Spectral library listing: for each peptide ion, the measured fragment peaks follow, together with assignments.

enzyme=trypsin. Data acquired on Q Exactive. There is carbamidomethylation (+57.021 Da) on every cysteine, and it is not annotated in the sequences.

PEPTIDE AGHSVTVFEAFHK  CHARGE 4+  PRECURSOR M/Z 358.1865
103.06 5
110.07 52 Imm-H
120.08 100 Imm-F
129.10 10 y1-H2O
130.09 6 y1-NH3
147.11 6 y1
173.13 14
186.09 2
195.09 7 int(GH)
201.14 3
203.10 8
212.62 2
219.15 3
249.12 9 int(FE-CO)
260.20 2
264.11 2 int(GHS-H2O)
266.12 7 b3
266.16 9 y2-H2O
277.12 4 int(FE)
282.12 7 int(GHS)
284.17 17 y2
285.13 8 int(FH)
307.16 4 y5-H2O++
311.15 11
335.15 4 b4-H2O
338.16 2
348.16 2 int(FEA)
353.15 3 b4
353.19 2
356.17 5 int(AFH)
431.24 7 y3
485.21 6 int(EAFH)
502.28 7 y4
535.26 5 b6-H2O
601.39 3
613.31 4 y5-H2O
631.32 7 y5
632.30 2
709.22 7
774.23 2
P(correct): 99%

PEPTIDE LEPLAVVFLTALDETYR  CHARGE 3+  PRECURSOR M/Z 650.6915
120.08 100 Imm-F
121.08 2
136.07 7 Imm-Y
175.12 28 y1
183.15 43 int(PL-CO)
187.62 6
197.13 9
211.14 33 int(PL)
215.14 70 a2
243.13 20 b2
282.18 73 int(PLA)
321.15 10 y2-NH3
344.20 10
353.25 29
359.02 8
381.25 43 int(PLAV)
439.23 15 y3
480.32 20 int(PLAVV)
568.27 56 y4
623.37 8 b6
627.38 31 int(PLAVVF)
683.30 78 y5
796.38 66 y6
867.41 49 y7
968.46 48 y8
1070.48 13
1228.61 12 y10
P(correct): 99%